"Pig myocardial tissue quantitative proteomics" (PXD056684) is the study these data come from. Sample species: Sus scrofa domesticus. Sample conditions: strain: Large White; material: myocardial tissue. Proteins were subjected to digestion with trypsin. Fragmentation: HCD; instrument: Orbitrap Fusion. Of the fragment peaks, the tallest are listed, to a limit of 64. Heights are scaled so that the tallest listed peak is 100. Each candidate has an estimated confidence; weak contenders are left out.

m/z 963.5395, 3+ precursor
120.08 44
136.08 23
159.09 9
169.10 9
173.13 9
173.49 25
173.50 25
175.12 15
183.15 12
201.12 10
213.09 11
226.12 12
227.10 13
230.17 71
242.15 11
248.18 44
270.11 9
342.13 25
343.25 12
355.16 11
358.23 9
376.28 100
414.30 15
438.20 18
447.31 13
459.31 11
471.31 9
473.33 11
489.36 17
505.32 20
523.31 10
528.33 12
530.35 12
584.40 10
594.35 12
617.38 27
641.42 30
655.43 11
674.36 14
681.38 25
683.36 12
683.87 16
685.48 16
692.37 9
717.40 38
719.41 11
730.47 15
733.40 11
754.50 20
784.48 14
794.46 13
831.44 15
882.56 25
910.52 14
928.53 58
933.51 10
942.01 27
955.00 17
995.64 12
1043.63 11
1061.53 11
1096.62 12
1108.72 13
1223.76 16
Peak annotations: 376.28 y1 +K[TMT6plex]; 523.31 y2 +M[Oxidation]; 594.35 y3 +A; 681.38 y4 +S; 794.46 y5 +I; 343.25 b1 +[TMT6plex]-L; 584.40 b4 +GLA; 655.43 b5 +A; 784.48 b6 +E; 928.53 b8 +GS; 1096.62 b10 +PA; 459.31 y2-CH4SO; 530.35 y3-CH4SO; 617.38 y4-CH4SO; 730.47 y5-CH4SO; 1043.63 y8-CH4SO; 910.52 b8-H2O; 226.12 int(PAG); 242.15 int(GLA); 355.16 int(PAGE); 230.17 whole tag
Top candidate: [TMT6plex]-LGLAAEGSPAGETVISVAELISAM[Oxidation]K[TMT6plex] [probable, 90%]
PTMs: a TMT 6/10/11-plex tag on the N-terminus, oxidation on M24 and a TMT 6/10/11-plex tag on K25
Elemental formula: C121[13C]8H220N28[15N]2O41S
Mass error: -0.5 ppm
Matched intensity: 39%
Bonds covered: 11 of 24
Measured neutral mass: 2887.597 Da